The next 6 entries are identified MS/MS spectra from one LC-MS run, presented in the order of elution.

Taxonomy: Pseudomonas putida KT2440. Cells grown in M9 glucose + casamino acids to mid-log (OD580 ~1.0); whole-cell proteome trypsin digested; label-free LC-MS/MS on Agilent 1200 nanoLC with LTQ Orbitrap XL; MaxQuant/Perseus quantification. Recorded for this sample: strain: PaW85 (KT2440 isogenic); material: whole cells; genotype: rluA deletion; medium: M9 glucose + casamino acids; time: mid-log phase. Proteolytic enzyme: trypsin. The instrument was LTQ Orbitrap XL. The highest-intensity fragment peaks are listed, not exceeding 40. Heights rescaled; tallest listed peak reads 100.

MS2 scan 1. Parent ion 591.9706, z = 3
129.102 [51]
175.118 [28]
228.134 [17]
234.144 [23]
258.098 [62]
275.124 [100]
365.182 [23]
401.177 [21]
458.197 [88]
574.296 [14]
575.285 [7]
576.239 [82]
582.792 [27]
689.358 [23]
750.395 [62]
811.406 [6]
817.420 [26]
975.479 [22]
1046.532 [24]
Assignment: HHPDKLAGTGASEAQVR
Confidence in the match: 90%
Alternative assignments: none close
Bonds covered: 6 of 16
Identified fragments: 175.118 y1 | 689.358 y6 | 817.420 y8 | 975.479 y10 | 1046.532 y11 | 750.395 y15(2+) | 275.124 b2 | 228.134 internal QV

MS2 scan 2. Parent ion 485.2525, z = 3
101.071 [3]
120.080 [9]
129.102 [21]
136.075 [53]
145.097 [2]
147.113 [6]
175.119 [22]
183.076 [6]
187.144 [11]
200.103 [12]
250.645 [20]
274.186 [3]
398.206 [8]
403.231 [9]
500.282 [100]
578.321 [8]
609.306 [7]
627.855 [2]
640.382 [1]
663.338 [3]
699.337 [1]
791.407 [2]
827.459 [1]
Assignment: IKNSFNSYPLDR
Confidence in the match: 90%
Alternative assignments: none close
Bonds covered: 4 of 11
Identified fragments: 175.119 y1 | 403.231 y3 | 500.282 y4 | 250.645 y4(2+) | 663.338 y5 | 791.407 b7 | 120.080 imm. F | 136.075 imm. Y

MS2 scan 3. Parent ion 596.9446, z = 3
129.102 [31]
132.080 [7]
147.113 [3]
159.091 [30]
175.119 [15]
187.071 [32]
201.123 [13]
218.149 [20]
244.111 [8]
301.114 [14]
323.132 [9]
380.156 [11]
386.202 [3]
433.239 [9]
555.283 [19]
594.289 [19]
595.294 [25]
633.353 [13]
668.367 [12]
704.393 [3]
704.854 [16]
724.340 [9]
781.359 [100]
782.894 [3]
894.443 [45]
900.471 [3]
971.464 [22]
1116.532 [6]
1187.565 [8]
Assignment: EGATGWADTTMLHAEAK
Confidence in the match: 99%
Alternative assignments: none close
Bonds covered: 8 of 16
Identified fragments: 147.113 y1 | 218.149 y2 | 555.283 y5 | 668.367 y6 | 900.471 y8 | 1116.532 y10 | 1187.565 y11 | 594.289 y11(2+) | 187.071 b2 | 129.102 y1-H2O | 201.123 y2-NH3 | 159.091 imm. W

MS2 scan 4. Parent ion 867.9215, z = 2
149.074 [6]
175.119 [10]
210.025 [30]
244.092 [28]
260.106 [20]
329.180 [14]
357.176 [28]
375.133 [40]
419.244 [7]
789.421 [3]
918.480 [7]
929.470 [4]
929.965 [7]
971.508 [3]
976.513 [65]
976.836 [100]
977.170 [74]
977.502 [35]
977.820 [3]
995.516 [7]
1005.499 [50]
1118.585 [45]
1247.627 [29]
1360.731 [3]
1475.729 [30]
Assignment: MQDLELSEEQIMIR
Confidence in the match: 99%
Alternative assignments: none close
Bonds covered: 9 of 13
Identified fragments: 175.119 y1 | 419.244 y3 | 789.421 y6 | 918.480 y7 | 1005.499 y8 | 1118.585 y9 | 1247.627 y10 | 1475.729 y12 | 260.106 b2 | 375.133 b3 | 357.176 internal QDL

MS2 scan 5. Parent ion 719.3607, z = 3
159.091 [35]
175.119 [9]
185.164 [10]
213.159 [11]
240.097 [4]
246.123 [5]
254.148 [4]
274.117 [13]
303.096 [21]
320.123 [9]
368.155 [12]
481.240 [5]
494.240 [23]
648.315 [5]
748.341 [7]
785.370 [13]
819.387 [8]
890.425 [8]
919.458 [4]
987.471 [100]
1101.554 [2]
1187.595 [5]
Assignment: EQQISAQLASLPAASELEDR
Confidence in the match: 90%
Alternative assignments: none close
Bonds covered: 7 of 19
Identified fragments: 175.119 y1 | 748.341 y6 | 819.387 y7 | 890.425 y8 | 987.471 y9 | 494.240 y9(2+) | 1187.595 y11 | 785.370 b7 | 240.097 b2-H2O | 368.155 b3-H2O | 481.240 b4-H2O

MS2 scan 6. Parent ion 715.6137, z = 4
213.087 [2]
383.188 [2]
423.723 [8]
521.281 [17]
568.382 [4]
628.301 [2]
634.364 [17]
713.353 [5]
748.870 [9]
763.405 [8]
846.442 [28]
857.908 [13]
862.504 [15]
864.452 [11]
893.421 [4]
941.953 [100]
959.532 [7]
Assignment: HAVGGVLETLPASMAFLC[Carbamidomethyl]PNVNSYRR
Confidence in the match: 90%
Alternative assignments: none close
Bonds covered: 9 of 25
Identified fragments: 713.353 y11(2+) | 748.870 y12(2+) | 857.908 y14(2+) | 893.421 y15(2+) | 941.953 y16(2+) | 628.301 y16(3+) | 521.281 b6 | 634.364 b7 | 763.405 b8 | 864.452 b9 | 846.442 b9-H2O | 423.723 b9-H2O(2+) | 959.532 b10-H2O